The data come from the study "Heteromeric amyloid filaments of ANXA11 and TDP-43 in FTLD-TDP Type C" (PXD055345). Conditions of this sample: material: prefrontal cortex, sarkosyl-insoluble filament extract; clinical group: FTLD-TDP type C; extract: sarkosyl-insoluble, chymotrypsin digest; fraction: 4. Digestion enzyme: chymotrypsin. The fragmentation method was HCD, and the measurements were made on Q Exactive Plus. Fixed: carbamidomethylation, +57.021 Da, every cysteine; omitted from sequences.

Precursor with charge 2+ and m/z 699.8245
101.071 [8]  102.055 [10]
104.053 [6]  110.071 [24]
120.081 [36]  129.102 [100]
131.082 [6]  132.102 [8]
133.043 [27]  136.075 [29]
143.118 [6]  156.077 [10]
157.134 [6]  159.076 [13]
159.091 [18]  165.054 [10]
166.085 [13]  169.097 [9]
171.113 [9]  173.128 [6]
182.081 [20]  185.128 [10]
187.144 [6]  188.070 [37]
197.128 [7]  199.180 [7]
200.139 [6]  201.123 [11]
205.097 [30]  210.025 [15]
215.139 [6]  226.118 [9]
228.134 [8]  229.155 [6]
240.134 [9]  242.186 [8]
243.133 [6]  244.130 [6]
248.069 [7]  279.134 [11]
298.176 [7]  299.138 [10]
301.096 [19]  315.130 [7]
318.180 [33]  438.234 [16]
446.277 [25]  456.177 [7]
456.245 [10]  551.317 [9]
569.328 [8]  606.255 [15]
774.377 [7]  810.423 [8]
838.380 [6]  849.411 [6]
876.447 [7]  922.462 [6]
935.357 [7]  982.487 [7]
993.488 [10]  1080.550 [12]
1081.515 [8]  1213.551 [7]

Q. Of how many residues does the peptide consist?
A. Number of residues: 12.

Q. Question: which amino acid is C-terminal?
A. Tryptophan [W].

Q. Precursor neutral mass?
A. 1397.634 Da, which is the difference m/z − 1.00728 multiplied by 2.

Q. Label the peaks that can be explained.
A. imm M at 104.053, a2 at 131.082, imm C(cam) at 133.043, b2 at 159.076, imm W at 159.091, y1 at 205.097, b3-H2O at 301.096, y2 at 318.180, y3 at 446.277, y7 at 922.462, b9-H2O at 935.357, y8 at 993.488, y9 at 1080.550

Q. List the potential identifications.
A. ASCSADM(+15.99)TIKLW
ID confidence: 99%
Close rivals: none in contention